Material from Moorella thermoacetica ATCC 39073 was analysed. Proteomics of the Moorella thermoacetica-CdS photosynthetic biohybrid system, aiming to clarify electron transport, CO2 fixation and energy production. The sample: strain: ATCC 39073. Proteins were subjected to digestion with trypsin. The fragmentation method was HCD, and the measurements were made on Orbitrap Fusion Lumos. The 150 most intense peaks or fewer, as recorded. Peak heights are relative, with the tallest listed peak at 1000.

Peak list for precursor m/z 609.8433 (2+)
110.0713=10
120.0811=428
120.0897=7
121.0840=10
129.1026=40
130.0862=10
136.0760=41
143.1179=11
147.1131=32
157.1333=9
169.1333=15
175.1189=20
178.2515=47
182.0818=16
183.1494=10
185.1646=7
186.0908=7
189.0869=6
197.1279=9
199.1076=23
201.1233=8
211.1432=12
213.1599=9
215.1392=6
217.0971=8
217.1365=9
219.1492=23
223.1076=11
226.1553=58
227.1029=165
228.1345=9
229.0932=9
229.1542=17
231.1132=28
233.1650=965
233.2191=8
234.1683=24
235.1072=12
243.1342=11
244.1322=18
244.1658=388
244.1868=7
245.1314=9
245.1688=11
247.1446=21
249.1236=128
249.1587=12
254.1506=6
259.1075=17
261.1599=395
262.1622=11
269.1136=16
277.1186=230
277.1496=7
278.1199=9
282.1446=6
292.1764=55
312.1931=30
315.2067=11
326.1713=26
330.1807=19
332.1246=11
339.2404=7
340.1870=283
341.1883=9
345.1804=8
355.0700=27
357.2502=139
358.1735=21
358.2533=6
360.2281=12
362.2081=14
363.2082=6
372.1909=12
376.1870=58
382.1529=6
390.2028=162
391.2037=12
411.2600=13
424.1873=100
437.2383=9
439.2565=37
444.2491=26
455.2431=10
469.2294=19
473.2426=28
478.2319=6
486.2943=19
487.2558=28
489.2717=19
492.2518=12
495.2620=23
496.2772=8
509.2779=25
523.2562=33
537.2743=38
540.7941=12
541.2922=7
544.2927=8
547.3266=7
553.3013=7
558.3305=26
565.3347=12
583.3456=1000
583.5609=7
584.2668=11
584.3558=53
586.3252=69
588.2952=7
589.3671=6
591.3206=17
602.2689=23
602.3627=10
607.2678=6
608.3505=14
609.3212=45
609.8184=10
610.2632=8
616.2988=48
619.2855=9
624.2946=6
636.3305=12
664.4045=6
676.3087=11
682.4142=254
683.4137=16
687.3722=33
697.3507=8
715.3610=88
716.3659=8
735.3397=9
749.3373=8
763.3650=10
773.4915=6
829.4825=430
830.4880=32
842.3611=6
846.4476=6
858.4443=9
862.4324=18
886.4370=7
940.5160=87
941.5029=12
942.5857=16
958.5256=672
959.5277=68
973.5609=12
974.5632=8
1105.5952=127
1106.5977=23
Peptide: LFEFVPELPK (99%)
Modified residues: none
Calculated mass: 1217.6696 Da
Matched intensity: 84%
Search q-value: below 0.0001
Residues the ladder does not order: none
Matched peaks:
y1	147.1131
y2	244.1658
y3	357.2502
y4	486.2943
y5	583.3456
y5(2+)	292.1764
y6	682.4142
y7	829.4825
y8	958.5256
y9	1105.5952
y9(2+)	553.3013
b2	261.1599
b3	390.2028
b4	537.2743
b7	862.4324
y1-18	129.1026
y1-17	130.0862
y2-18	226.1553
y3-18	339.2404
y5-18	565.3347
y6-18	664.4045
y8-18	940.5160
y8-17	941.5029
y9-18(2+)	544.2927
b3-18	372.1909
a2	233.1650
a3	362.2081
a4	509.2779
int VP-28	169.1333
int LP-28	183.1494
int VP	197.1279
int PE-28	199.1076
int LP	211.1432
int EL-28	215.1392
int FV-28	219.1492
int PE	227.1029
int EL	243.1342
int FV	247.1446
int FE-28	249.1236
int FE-18	259.1075
int FE	277.1186
int VPE	326.1713
int PEL	340.1870
int EFV-18	358.1735
int EFV	376.1870
int FEF	424.1873
int PELP	437.2383
int VPEL	439.2565
int EFVP	473.2426
int FEFV	523.2562
immonium F	120.0811
immonium F 13C	121.0840
a2 13C	234.1683
y2 13C	245.1688
b2 13C	262.1622
int FE 13C	278.1199
int PEL 13C	341.1883
y3 13C	358.2533
a3 13C	363.2082
b3 13C	391.2037
y6 13C	683.4137
y7 13C	830.4880
y8 13C	959.5277
y9 13C	1106.5977